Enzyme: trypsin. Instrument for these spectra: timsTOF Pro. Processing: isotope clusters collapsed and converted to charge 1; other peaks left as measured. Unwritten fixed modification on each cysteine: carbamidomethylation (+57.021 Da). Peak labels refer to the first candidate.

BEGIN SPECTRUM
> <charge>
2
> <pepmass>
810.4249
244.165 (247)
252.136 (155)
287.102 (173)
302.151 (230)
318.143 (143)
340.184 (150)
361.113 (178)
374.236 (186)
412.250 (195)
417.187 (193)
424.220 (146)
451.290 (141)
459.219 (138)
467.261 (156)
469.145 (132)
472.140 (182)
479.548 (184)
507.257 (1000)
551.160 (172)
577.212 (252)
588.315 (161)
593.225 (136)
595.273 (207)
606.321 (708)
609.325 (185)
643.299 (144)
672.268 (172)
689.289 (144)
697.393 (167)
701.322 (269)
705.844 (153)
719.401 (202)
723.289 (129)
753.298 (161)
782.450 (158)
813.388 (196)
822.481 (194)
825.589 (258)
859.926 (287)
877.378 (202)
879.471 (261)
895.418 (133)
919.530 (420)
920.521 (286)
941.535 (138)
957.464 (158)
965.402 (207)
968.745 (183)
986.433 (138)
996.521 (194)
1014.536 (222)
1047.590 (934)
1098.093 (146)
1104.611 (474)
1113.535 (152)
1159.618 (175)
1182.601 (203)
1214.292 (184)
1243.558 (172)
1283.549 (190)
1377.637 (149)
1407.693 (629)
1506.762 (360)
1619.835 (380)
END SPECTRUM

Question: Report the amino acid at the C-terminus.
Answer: Residue: lysine (K).

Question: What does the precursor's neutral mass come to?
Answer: 1618.835 Da, found by subtracting 1.00728 from the m/z and multiplying the difference by 2.

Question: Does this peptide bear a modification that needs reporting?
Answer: Yes: deamidation on N3.

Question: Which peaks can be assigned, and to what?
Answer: 507.257 -> y4; 606.321 -> y5; 719.401 -> y6; 919.530 -> y8; 1047.590 -> y9; 1104.611 -> y10; 1407.693 -> y13; 1506.762 -> y14; 701.322 -> b7; 1014.536 -> b10; 588.315 -> y5-H2O; 609.325 -> y11-H2O 2+; 996.521 -> b10-H2O; 1182.601 -> b12-H2O

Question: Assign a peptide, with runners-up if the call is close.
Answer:
1. LVN(deam)GMGQSLIVSWSK: 98%

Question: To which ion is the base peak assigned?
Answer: The m/z 507.257 peak is y4, meaning the last 4 residues (SWSK), charge 1+.